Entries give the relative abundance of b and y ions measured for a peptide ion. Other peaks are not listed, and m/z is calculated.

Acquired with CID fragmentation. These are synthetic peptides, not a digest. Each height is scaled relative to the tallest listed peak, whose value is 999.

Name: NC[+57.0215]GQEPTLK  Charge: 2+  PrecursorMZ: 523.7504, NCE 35
- 147.113 (1) y1
- 260.197 (46) y2
- 275.081 (349) b2
- 294.174 (3) y5(2+)
- 332.102 (64) b3
- 358.203 (9) y6(2+)
- 361.245 (23) y3
- 458.297 (420) y4
- 460.161 (117) b4
- 466.729 (309) y8(2+)
- 587.340 (202) y5
- 589.203 (183) b5
- 686.256 (7) b6
- 715.398 (92) y6
- 772.420 (999) y7
- 787.304 (34) b7
- 900.388 (98) b8
- 932.451 (9) y8

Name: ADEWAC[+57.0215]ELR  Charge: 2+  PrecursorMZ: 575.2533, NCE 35
- 175.119 (69) y1
- 187.071 (91) b2
- 288.203 (280) y2
- 289.142 (38) y4(2+)
- 316.114 (253) b3
- 324.660 (30) y5(2+)
- 417.246 (254) y3
- 417.700 (254) y6(2+)
- 482.221 (227) y7(2+)
- 502.193 (306) b4
- 539.735 (59) y8(2+)
- 648.313 (999) y5
- 733.261 (94) b6
- 834.393 (587) y6
- 862.304 (84) b7
- 963.435 (94) y7
- 975.388 (161) b8
- 1078.462 (4) y8

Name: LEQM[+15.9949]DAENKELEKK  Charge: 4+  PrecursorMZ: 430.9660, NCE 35
- 138.108 (12) y2(2+)
- 147.113 (20) y1
- 173.116 (5) y4(3+)
- 202.629 (3) y3(2+)
- 216.131 (23) y5(3+)
- 243.134 (202) b2
- 259.171 (130) y4(2+)
- 275.208 (70) y2
- 296.843 (45) y7(3+)
- 339.857 (12) y8(3+)
- 363.536 (551) y9(3+)
- 371.193 (54) b3
- 387.740 (20) y6(2+)
- 401.879 (44) y10(3+)
- 404.250 (48) y3
- 444.761 (167) y7(2+)
- 450.891 (87) y11(3+)
- 493.577 (999) y12(3+)
- 509.282 (627) y8(2+)
- 517.334 (42) y4
- 518.228 (47) b4
- 525.584 (63) b13(3+)
- 536.591 (237) y13(3+)
- 538.240 (39) b9(2+)
- 544.801 (254) y9(2+)
- 602.314 (265) y10(2+)
- 602.761 (265) b10(2+)
- 633.255 (301) b5
- 646.377 (26) y5
- 659.303 (7) b11(2+)
- 675.832 (68) y11(2+)
- 704.292 (27) b6
- 723.824 (14) b12(2+)
- 739.861 (2) y12(2+)
- 774.472 (6) y6
- 787.872 (1) b13(2+)
- 833.335 (8) b7
- 947.378 (2) b8
- 1075.472 (3) b9
- 1204.515 (3) b10
- 1317.599 (1) b11

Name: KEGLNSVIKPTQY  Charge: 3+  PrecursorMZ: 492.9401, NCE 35
- 158.087 (1) b3(2+)
- 182.081 (211) y1
- 258.145 (2) b2
- 271.650 (2) b5(2+)
- 310.140 (11) y2
- 315.166 (44) b3
- 364.701 (232) b7(2+)
- 375.213 (83) y6(2+)
- 421.243 (40) b8(2+)
- 424.747 (17) y7(2+)
- 428.250 (22) b4
- 468.263 (14) y8(2+)
- 508.240 (53) y4
- 525.285 (9) y9(2+)
- 542.293 (23) b5
- 581.827 (4) y10(2+)
- 584.340 (44) b11(2+)
- 610.338 (5) y11(2+)
- 629.325 (132) b6
- 636.335 (78) y5
- 648.370 (999) b12(2+)
- 674.859 (19) y12(2+)
- 728.394 (100) b7
- 749.419 (381) y6
- 841.478 (78) b8
- 848.488 (6) y7
- 935.520 (1) y8
- 969.573 (1) b9
- 1049.563 (1) y9
- 1066.625 (1) b10
- 1162.647 (1) y10
- 1167.673 (1) b11